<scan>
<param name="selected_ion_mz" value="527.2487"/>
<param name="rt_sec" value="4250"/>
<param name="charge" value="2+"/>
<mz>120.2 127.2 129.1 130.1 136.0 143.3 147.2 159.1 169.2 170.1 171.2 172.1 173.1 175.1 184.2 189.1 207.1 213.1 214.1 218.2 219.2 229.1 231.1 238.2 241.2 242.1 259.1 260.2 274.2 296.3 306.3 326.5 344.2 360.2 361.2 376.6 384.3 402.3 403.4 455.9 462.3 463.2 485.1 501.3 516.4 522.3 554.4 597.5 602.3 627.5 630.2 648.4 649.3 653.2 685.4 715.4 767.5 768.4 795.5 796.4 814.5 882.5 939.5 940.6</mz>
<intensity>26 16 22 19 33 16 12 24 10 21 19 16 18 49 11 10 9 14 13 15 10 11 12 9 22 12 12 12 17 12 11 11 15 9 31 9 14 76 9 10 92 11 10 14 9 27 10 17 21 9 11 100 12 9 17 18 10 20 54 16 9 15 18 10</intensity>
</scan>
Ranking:
  GGGSFWTWR [near certain]
Modified residues: none
Chemical formula: C50H64N14O12
Calculated monoisotopic mass: 1052.4828 Da
Precursor mass error: +0.0 ppm
Bond coverage: 7 of 8
From protein: Formiminoglutamate deiminase (hutF, A0QRN5)
Position in protein: 72-80
Species: Mycolicibacterium smegmatis
Ion assignments: 120.2 is immonium F, 159.1 is immonium W, 172.1 is b3, 175.1 is y1, 259.1 is b4, 361.2 is y2, 462.3 is y3, 463.2 is y3 13C, 648.4 is y4, 649.3 is y4 13C, 795.5 is y5, 796.4 is y5 13C, 882.5 is y6, 939.5 is y7, 940.6 is y7 13C

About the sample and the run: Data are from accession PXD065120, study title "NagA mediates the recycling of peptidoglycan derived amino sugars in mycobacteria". Organism of origin: Mycolicibacterium smegmatis. Cells grown in 7H9 to OD600 0.8, lysed by lysozyme, bead-beating and sonication; proteins run briefly on SDS-PAGE, in-gel trypsin digestion; nanoLC on Orbitrap Fusion, HCD, label-free. Sample conditions: material: whole cells; medium: Middlebrook 7H9; time: mid-exponential phase (OD600 0.8); genotype: wild type. enzyme=trypsin. Instrument | Orbitrap Fusion. Fragments were measured at unit resolution, so match them within 0.5 m/z.